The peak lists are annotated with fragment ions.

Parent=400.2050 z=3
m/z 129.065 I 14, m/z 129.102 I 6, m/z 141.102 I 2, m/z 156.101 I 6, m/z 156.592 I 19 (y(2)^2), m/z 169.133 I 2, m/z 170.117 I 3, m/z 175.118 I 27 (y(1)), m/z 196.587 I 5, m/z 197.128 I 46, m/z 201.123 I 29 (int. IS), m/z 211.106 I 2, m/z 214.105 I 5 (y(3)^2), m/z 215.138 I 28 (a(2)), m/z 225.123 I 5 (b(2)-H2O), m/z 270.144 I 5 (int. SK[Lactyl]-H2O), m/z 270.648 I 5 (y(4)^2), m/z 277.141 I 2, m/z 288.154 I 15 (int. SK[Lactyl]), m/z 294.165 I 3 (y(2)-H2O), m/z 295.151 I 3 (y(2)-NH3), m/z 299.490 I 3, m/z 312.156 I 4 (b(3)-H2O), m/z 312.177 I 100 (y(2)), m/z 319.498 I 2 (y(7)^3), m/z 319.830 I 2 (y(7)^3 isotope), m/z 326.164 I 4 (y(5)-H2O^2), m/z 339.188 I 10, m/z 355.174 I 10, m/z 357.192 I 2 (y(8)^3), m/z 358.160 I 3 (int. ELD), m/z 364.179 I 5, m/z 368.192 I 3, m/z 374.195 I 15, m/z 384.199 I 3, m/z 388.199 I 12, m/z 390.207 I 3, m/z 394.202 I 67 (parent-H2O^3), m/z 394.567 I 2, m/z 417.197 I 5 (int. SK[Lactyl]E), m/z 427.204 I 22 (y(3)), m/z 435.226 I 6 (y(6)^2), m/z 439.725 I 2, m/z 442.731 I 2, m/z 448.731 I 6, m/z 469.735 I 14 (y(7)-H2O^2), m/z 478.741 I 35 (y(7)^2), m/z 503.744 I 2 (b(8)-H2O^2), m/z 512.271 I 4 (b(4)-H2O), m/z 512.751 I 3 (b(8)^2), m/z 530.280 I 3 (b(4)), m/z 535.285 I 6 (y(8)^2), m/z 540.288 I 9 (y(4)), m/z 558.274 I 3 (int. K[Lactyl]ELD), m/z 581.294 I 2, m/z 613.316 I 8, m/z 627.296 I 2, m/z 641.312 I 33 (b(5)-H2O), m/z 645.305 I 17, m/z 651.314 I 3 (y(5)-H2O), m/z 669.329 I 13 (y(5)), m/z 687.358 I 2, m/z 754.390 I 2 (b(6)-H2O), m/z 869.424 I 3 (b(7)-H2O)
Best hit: EISK[Lactyl]ELDHR, 75%; alternatively something else, 25%

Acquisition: The sample material stems from Nitrososphaera viennensis EN76. The sample: strain: EN76; material: membrane protein complex (ammonia monooxygenase band); treatment: DSSO cross-linking; medium: freshwater medium with ammonium chloride and pyruvate, continuous culture; extract: DDM membrane extract, BN-PAGE band 7. Enzyme: trypsin. The mass spectrometer used was Q Exactive HF, with HCD as the fragmentation method.